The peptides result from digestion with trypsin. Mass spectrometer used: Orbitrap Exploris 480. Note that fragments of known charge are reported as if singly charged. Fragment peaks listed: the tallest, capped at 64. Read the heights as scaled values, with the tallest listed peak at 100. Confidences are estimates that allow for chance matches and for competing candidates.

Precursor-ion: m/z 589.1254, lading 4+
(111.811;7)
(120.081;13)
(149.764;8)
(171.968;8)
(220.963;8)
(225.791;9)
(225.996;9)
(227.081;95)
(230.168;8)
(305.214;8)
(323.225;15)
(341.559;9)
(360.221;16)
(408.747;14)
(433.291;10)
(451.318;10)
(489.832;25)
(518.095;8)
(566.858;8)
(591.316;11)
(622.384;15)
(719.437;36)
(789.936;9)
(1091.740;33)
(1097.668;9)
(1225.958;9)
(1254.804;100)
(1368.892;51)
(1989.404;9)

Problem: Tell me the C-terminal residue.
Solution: Lysine, written K.

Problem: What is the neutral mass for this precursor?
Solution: 2352.472 Da, the result of (m/z minus 1.00728) times 4.

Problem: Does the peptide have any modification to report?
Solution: Yes, report a TMTpro tag on the N-terminus, a TMTpro tag on K1 and a TMTpro tag on K14.

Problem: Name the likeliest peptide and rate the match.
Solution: [TMTpro]-K[TMTpro]QILYLLGPPGGGK[TMTpro], 99%

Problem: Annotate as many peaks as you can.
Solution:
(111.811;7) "?"
(120.081;13) "?"
(149.764;8) "?"
(171.968;8) "?"
(220.963;8) "?"
(225.791;9) "?"
(225.996;9) "?"
(227.081;95) "?"
(230.168;8) "?"
(305.214;8) "tag ion"
(323.225;15) "?"
(341.559;9) "?"
(360.221;16) "y5^2+"
(408.747;14) "y6^2+"
(433.291;10) "b2^2+"
(451.318;10) "y1"
(489.832;25) "b3^2+"
(518.095;8) "?"
(566.858;8) "?"
(591.316;11) "?"
(622.384;15) "y4"
(719.437;36) "y5"
(789.936;9) "?"
(1091.740;33) "b4"
(1097.668;9) "?"
(1225.958;9) "?"
(1254.804;100) "b5"
(1368.892;51) "?"
(1989.404;9) "?"

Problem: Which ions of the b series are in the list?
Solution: b2, b3, b4 and b5.

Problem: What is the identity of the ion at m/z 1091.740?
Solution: For m/z 1091.740, the assignment is b4: the first 4 residues (KQIL), charge 1+.